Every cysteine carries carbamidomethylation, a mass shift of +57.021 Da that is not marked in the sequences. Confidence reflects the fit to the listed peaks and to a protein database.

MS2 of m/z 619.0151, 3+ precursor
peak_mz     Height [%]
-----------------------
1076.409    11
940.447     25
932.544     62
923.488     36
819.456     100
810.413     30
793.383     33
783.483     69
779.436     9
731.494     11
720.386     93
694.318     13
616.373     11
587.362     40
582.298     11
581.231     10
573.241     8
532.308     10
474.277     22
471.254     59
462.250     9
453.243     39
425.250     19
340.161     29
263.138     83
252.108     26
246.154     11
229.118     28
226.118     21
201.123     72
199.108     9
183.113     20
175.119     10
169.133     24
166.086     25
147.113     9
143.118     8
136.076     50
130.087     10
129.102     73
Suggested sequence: DLK(gg)PQNILVTSSGQIK
Conf.: near certain, 99%
Molecular formula: C80H139N23O27
Theoretical neutral mass: 1854.0211 Da
Precursor error: +1.3 ppm
Cleavages seen: 8 of 15
Species: Mus musculus
Observed mass: 1854.023 Da
Fragment ions: 819.46 = y8, 720.39 = y7, 129.10 = y1-H2O, 201.12 = a2, 932.54 = y9, 471.25 = b3, 453.24 = b3-H2O, 923.49 = b7, 793.38 = b6-NH3, 810.41 = b6, 340.16 = int. PQN, 229.12 = b2, 226.12 = int. PQ, 582.30 = int. K(gg)PQN, 532.31 = y5, 130.09 = y1-NH3, 147.11 = y1, 462.25 = b7²⁺

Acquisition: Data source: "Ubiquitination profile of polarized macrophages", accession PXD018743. The sample originates from Mus musculus. Sample details: material: macrophages; treatment: lipopolysaccharide; extract: K-ε-GG ubiquitin remnant peptide enrichment. The proteins were cleaved with trypsin. Peptides were fragmented with HCD and the spectra were recorded on Q Exactive.